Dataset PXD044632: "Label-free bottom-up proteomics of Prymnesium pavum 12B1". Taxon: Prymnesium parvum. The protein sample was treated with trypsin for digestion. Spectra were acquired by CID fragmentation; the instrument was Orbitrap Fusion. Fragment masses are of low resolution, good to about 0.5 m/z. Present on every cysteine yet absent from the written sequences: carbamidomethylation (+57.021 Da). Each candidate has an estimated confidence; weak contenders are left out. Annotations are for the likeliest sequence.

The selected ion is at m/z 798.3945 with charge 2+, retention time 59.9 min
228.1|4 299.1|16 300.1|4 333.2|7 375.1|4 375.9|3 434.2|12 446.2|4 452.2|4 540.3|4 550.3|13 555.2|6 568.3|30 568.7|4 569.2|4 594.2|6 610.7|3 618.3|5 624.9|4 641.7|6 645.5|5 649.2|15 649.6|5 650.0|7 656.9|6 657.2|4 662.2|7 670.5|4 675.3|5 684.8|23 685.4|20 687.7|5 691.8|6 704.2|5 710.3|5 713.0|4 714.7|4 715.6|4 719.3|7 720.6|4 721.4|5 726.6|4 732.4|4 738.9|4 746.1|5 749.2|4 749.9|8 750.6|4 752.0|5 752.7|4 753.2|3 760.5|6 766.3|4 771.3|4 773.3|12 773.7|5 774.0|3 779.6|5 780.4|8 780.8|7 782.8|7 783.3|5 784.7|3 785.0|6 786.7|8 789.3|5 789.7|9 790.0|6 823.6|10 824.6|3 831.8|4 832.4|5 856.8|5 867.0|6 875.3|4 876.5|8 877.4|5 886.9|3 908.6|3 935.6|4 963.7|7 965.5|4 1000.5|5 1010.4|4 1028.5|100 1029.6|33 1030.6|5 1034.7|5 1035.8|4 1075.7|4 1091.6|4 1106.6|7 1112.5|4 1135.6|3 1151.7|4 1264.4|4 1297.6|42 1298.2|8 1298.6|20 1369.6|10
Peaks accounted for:
333.2: y_3 +EGK
446.2: y_4 +L
773.3: y_7 +PDD
1028.5: y_10 +PSA
1297.6: y_13 +PTA
649.2: y_13 2+
684.8: y_14 2+ +A
228.1: b_2 +VQ
299.1: b_3 +A
568.3: b_6 +PTA
823.6: b_9 +PSA
550.3: b_6-H2O
540.3: a_6
789.7: precursor-H2O 2+
824.6: b_9 M+1
1029.6: y_10 M+1
Best match: VQAPTAPSAPDDLEGK
Match probability: 0.99
Mods: none; Chemical formula: C68H110N18O26; Theoretical neutral mass: 1594.7839 Da; Intensity explained: 42%; Bonds covered: 6 of 15; From protein: Cilia- and flagella-associated protein 70 (AB1Y20_016234, A0AB34IC91); Residues: 532-547; Organism: Prymnesium parvum; Measured neutral mass: 1594.774 Da; Residues the ladder does not order: V1-Q2, P4-A6, P7-A9, P10-D12, E14-K16